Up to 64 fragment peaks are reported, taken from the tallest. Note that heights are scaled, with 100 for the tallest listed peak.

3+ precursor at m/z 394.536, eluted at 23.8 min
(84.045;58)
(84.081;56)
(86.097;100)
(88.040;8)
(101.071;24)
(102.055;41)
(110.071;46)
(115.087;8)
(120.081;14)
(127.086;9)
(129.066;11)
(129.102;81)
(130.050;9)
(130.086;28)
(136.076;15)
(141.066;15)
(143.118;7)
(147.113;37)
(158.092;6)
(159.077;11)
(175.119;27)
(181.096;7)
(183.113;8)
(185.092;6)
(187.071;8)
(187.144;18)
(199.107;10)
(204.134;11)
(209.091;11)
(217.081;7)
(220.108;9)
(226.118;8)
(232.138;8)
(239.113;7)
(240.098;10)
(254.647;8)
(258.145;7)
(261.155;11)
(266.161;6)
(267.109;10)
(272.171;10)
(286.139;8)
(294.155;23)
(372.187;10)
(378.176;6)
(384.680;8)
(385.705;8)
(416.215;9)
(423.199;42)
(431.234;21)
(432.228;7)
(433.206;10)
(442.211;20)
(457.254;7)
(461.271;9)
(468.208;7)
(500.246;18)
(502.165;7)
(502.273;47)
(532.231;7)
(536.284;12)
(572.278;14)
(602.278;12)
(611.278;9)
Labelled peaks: y1 +K = 147.11, y2 +N = 261.16, b2 +[Carbamidomethyl]-VH = 294.16, b3 +E = 423.20, b4 +L = 536.28, y1-NH3 = 130.09, y3-NH3 = 372.19, y4-NH3 = 500.25, a1 = 129.10, a2 = 266.16, immonium E-H2O = 84.05, immonium K-NH3 = 84.08, immonium L/I = 86.10, immonium Q = 101.07, immonium E = 102.06, immonium H = 110.07
Sequence: [Carbamidomethyl]-VHELEQQNK
Confidence: 50%
Lower-ranked matches: VH[Carbamidomethyl]ELEQQNK 25%
Precursor neutral mass: 1180.586 Da

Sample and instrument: Species sampled: Mus musculus. Sample details: genotype: wild type. Digestion: trypsin. Instrument used: Q Exactive Plus. Fragmentation used: HCD.